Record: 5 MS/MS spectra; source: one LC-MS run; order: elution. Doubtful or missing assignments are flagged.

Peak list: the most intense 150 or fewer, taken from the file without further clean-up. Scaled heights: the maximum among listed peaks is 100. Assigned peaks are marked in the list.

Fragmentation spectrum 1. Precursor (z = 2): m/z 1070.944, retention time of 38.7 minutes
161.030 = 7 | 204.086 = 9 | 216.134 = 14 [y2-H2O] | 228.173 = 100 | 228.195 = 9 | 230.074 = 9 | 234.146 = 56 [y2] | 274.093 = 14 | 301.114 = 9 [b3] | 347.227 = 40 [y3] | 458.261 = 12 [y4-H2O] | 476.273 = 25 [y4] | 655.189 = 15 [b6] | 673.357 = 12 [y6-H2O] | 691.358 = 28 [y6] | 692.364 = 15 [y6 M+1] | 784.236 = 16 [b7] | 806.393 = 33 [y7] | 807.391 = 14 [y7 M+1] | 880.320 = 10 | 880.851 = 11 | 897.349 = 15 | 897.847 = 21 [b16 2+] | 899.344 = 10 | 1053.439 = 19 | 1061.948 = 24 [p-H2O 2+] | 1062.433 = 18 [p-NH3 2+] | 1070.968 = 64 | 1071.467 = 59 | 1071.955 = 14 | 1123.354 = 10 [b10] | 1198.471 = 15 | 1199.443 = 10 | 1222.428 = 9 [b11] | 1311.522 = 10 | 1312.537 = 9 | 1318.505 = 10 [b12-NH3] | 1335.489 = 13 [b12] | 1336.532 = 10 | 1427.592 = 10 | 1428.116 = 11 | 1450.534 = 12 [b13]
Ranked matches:
1. ANDESNEHSDVIDSQELSK plus an aluminium ion in place of three protons (+23.958 Da), site not determined, highly likely
Organism: Homo sapiens | Observed mass: 2139.873 Da

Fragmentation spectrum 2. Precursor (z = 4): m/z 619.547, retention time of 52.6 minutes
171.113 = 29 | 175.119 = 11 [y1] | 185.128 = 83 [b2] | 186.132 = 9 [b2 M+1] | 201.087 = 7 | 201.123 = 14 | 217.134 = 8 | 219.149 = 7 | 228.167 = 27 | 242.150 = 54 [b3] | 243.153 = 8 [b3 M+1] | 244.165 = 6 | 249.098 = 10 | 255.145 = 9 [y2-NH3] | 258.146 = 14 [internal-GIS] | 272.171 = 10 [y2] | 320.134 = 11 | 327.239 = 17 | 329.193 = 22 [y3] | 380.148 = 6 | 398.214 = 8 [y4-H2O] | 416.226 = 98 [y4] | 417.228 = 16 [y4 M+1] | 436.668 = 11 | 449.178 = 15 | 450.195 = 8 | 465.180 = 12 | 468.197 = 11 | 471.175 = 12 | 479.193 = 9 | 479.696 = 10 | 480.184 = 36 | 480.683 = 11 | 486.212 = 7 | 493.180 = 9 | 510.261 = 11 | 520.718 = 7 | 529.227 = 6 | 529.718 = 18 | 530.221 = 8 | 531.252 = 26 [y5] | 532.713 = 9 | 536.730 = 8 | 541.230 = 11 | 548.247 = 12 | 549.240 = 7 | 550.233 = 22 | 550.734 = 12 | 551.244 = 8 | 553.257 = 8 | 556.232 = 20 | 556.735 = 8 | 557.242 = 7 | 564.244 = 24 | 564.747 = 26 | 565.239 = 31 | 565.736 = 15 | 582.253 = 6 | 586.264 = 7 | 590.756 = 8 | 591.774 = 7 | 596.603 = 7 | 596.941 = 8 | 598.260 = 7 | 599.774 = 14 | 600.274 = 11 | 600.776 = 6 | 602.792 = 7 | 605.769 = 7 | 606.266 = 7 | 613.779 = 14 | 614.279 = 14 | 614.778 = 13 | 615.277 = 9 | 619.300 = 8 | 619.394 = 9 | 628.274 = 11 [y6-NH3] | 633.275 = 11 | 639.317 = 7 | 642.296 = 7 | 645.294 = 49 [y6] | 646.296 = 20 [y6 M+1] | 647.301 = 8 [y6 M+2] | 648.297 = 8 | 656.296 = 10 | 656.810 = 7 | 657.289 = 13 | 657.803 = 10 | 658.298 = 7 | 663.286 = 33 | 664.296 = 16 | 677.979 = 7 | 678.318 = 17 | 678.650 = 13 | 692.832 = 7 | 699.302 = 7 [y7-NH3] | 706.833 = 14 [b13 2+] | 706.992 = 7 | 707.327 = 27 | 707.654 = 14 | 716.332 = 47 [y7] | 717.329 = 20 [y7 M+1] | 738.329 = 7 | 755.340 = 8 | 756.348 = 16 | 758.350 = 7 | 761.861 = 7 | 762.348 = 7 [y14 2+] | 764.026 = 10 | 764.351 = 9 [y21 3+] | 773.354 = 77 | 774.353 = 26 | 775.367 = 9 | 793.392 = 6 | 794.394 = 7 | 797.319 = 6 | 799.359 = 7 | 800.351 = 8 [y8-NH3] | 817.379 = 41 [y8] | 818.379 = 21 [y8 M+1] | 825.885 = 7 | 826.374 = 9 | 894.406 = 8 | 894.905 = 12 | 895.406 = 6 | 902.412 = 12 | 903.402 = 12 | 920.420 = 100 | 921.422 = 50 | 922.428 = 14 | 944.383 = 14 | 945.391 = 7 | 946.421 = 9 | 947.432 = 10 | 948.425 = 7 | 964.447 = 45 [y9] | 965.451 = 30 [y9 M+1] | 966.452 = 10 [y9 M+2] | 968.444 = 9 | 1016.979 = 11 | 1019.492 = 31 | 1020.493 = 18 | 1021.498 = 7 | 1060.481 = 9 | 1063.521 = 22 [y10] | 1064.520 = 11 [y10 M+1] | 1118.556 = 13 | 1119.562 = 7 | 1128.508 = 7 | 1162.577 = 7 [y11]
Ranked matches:
1. ALGISPFHEHAEVVFTANDSGPR + an aluminium ion in place of three protons (+23.958 Da) (site open), highly likely
Organism: Homo sapiens | Observed mass: 2474.159 Da

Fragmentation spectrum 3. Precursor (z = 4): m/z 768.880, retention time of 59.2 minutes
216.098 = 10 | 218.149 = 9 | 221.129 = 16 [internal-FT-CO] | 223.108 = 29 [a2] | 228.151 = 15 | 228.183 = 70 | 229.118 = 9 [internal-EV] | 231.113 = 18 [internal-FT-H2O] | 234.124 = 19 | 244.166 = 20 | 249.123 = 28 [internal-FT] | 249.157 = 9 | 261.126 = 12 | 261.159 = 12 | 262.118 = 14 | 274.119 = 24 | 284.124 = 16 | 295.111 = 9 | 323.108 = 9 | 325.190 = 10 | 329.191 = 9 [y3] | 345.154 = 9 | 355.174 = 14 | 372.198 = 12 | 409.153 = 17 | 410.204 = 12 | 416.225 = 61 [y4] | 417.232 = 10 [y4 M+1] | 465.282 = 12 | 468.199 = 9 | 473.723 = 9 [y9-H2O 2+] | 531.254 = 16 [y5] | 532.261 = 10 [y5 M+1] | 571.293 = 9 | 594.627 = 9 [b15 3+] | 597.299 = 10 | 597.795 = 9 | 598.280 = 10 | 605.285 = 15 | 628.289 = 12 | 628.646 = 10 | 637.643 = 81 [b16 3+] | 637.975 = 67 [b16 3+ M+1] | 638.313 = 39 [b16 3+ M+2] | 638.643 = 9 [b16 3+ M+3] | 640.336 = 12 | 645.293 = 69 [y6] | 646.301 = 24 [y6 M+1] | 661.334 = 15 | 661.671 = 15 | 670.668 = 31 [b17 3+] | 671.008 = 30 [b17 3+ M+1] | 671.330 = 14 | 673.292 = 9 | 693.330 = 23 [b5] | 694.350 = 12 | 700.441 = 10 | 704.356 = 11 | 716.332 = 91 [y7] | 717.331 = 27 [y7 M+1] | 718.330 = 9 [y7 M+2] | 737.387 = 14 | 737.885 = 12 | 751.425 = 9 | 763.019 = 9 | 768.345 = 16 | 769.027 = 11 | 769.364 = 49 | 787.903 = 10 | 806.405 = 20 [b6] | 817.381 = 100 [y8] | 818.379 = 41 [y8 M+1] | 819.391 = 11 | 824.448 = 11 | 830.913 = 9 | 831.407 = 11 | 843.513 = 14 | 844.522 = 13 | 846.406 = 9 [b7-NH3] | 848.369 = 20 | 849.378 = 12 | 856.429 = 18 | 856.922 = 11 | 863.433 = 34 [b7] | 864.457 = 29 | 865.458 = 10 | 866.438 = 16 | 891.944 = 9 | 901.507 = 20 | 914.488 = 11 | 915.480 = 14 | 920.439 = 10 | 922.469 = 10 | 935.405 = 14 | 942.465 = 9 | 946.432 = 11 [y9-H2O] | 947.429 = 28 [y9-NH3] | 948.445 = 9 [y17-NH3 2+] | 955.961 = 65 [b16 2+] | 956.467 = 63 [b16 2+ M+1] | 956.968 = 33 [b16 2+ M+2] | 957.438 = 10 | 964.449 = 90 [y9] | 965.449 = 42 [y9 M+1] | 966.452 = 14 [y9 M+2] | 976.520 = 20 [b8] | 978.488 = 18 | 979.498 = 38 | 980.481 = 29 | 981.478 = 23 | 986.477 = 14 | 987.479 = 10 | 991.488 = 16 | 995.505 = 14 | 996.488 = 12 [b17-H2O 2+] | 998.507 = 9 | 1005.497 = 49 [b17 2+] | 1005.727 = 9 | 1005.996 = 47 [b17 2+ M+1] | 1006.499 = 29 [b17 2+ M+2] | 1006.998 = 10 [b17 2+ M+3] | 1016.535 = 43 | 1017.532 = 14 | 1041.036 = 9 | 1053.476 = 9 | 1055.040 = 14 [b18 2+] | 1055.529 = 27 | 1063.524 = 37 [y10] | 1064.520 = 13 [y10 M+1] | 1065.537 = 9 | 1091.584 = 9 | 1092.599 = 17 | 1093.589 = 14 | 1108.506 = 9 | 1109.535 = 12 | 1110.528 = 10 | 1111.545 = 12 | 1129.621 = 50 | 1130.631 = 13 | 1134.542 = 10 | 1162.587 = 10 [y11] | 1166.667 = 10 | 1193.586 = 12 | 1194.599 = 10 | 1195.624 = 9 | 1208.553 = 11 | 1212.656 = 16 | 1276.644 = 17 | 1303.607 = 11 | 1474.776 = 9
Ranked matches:
1. SYWK[+57.0215]ALGISPFHEHAEVVFTANDSGPR, more likely than not
Observed mass: 3071.491 Da

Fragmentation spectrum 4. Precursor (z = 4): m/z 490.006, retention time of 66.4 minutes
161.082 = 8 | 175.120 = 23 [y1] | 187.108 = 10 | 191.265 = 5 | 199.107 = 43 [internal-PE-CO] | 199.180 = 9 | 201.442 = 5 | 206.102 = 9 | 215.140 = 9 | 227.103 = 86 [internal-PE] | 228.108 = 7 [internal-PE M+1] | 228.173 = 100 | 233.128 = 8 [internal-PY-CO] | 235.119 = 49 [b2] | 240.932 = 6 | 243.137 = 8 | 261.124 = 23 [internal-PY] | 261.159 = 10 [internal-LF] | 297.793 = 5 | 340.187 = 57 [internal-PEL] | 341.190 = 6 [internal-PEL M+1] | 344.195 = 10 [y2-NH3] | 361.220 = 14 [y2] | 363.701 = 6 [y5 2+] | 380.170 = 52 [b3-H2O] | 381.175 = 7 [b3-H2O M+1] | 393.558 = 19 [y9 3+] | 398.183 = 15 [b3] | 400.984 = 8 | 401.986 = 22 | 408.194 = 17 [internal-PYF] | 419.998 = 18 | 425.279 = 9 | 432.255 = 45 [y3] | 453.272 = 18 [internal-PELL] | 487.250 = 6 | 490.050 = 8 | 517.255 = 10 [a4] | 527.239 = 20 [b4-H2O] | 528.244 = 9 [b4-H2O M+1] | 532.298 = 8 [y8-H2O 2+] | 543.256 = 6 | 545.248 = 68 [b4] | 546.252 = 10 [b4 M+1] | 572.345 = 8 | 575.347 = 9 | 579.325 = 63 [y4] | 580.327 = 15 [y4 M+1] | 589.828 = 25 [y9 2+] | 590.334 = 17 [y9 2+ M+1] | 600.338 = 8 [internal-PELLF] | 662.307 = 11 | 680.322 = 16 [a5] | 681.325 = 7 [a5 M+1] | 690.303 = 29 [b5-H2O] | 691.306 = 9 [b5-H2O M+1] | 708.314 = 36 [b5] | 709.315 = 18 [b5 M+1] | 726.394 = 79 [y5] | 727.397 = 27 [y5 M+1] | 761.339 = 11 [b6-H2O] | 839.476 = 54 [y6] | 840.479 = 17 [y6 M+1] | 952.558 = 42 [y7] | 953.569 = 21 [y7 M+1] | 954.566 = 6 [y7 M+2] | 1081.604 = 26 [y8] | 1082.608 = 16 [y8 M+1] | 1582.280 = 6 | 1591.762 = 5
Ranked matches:
1. HPYFYAPELLFFAK[+58.0055]R, more likely than not
Observed mass: 1955.995 Da

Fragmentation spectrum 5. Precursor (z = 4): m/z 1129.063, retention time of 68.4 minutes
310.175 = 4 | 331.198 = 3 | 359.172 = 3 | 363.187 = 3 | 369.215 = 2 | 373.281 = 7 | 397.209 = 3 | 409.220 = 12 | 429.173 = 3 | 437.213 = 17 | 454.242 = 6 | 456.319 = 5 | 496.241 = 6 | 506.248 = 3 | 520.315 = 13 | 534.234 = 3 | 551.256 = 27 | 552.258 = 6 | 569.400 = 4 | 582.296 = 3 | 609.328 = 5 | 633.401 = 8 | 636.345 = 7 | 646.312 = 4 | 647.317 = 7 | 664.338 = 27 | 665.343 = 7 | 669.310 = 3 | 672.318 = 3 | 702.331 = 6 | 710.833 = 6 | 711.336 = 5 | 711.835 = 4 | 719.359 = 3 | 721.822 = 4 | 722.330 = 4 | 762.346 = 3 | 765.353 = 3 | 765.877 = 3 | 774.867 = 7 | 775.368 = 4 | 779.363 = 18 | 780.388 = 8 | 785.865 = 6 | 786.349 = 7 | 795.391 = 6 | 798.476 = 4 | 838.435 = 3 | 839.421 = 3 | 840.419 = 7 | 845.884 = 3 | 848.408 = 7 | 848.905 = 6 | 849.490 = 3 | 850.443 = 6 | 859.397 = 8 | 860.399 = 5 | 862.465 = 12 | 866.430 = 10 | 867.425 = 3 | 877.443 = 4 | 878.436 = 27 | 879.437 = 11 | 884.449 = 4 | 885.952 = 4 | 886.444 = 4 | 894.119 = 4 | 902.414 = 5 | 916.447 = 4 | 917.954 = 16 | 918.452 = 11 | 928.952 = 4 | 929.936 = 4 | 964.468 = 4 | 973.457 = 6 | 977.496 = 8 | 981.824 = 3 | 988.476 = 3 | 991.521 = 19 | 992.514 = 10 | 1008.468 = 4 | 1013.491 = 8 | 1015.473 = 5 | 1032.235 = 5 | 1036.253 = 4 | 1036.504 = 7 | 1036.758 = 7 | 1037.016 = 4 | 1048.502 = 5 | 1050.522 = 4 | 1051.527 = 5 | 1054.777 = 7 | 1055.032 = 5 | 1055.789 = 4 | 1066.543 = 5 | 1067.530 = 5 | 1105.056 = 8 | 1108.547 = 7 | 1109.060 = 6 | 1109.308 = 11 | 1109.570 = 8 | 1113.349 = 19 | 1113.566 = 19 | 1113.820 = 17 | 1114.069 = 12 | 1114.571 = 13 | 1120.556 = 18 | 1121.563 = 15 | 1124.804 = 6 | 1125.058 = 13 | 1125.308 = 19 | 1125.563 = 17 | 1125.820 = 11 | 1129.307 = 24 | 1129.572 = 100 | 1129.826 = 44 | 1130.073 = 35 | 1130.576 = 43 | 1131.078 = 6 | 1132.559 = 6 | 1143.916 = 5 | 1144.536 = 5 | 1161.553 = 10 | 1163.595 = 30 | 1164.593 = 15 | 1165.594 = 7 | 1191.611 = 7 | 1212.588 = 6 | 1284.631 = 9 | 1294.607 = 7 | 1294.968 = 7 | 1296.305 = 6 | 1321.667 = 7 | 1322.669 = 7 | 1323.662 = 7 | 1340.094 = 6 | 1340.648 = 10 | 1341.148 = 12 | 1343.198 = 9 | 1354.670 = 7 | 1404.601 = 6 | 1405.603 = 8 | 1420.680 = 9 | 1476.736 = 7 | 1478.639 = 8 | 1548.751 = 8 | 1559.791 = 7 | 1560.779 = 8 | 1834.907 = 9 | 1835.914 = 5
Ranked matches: no peptide assigned
Observed mass: 4512.223 Da

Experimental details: This one is from Homo sapiens. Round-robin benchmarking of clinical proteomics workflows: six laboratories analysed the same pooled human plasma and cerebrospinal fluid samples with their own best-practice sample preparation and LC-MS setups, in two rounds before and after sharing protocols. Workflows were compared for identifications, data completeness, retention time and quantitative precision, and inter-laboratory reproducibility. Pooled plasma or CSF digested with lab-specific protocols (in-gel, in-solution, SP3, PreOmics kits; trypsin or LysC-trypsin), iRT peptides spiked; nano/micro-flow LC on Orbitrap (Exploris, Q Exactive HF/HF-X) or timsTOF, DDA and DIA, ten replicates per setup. The digest was prepared with trypsin. The fragmentation method was HCD.